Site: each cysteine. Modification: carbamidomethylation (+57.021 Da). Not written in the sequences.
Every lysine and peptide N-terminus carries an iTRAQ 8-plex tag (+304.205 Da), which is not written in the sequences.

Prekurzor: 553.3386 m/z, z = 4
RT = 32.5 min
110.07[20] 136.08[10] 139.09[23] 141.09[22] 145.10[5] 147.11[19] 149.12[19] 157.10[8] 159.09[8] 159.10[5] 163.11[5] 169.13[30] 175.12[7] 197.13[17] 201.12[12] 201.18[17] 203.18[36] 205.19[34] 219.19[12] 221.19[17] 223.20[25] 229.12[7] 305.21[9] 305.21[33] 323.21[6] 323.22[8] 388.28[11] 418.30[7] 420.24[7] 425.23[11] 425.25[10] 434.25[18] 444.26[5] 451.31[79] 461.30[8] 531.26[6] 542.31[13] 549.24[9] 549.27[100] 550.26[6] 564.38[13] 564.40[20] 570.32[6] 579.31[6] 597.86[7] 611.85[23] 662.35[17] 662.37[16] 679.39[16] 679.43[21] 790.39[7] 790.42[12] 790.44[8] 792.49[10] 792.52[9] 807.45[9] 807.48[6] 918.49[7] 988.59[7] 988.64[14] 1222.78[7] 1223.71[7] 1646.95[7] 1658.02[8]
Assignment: EDLQKPVLDLK
Conf.: secure
Not ruled out: -
PTMs: only the fixed ones
Calculated mass: 2209.3450 Da
Intensity explained: 29%
Backbone bonds with an ion: 8 of 10
From protein: Titin (TTN, A0ABI8A553)
Taxon: Felis catus
Observed mass: 2209.325 Da
Peaks accounted for: {"549.27": "b2", "305.21": "intact tag", "611.85": "b5++", "679.43": "y3", "564.40": "y2", "434.25": "b1", "662.37": "b3", "988.64": "y6", "790.42": "b4", "792.52": "y4", "1646.95": "b9", "531.26": "b2-H2O"}

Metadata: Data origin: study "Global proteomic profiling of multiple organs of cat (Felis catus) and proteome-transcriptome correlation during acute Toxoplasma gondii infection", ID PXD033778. The sample originates from Felis catus. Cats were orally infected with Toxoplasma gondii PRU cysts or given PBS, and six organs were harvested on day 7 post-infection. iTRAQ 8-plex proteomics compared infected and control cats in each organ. Sample details: time: 7 days post-infection. enzyme=trypsin. Measurements were performed with TripleTOF 5600 as the instrument.